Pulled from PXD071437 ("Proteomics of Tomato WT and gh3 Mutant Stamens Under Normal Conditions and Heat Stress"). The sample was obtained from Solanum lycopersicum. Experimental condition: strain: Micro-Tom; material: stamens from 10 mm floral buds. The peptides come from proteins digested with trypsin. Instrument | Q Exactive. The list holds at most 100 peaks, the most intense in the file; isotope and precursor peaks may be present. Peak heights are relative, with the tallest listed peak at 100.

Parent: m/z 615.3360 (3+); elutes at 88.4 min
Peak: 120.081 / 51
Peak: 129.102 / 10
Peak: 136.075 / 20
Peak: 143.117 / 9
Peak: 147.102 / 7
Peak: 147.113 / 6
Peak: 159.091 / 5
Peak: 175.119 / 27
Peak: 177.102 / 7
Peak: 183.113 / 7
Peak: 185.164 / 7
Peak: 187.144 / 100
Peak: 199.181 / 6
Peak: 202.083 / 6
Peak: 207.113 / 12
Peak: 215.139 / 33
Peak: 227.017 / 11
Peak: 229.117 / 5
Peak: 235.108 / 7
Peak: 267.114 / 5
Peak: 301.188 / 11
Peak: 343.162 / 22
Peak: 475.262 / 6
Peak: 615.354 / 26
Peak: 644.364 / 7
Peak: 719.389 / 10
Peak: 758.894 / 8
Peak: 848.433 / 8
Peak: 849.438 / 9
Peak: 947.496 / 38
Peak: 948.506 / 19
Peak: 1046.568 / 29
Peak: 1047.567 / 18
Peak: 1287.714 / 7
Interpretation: TLLNDLQVVEGMKLDR
Confidence in the match: 99%
Lower-ranked matches: n/a
PTMs: none | Calculated mass: 1842.9873 Da | Error: -0.6 ppm | Matched intensity: 61% | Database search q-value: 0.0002 | Source protein: Chaperonin CPN60-2, mitochondrial (LOC101263320, A0A3Q7HGC8) | Observed mass: 1842.986 Da
Annotation:
- 187.144: a2
- 947.496: y8
- 215.139: b2
- 1046.568: y9
- 175.119: y1
- 343.162: int. LND
- 948.506: y8 13C
- 1047.567: y9 13C
- 719.389: y6
- 849.438: y7 13C
- 848.433: y7
- 758.894: y13^2
- 1287.714: y11
- 644.364: y11^2
- 229.117: int. DL